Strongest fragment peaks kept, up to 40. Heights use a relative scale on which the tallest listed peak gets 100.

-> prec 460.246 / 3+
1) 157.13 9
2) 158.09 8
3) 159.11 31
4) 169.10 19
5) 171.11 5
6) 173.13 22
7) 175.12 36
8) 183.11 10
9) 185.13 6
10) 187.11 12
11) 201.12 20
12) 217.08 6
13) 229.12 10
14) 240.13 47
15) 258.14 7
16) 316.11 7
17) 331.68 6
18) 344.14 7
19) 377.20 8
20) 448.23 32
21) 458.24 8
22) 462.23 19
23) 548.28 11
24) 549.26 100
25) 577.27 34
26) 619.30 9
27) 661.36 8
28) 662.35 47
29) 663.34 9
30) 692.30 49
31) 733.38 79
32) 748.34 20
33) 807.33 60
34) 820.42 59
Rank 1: KRPYWVSTGER (confidence 80%)
Identified fragments: y(1)-NH3+ 158.09 | y(1)+ 175.12 | y(4)+ 462.23 | y(5)+ 549.26
Probably mixed in: LDDEAMAR, 2+, precursor 460.71. Ions: b(2)+ 229.12 | b(3)+ 344.14 | y(3)+ 377.20 | y(4)+ 448.23 | y(5)+ 577.27 | y(6)+ 692.30 | y(7)+ 807.33

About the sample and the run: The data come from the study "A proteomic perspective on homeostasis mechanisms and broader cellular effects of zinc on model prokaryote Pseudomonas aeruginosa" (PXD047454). The sample originates from Pseudomonas aeruginosa PAO1. Conditions of this sample: material: cells; medium: M9 minimal medium; time: 16 h (mid-log phase). Peptides were produced with trypsin as the protease. Note that the instrument was Q Exactive.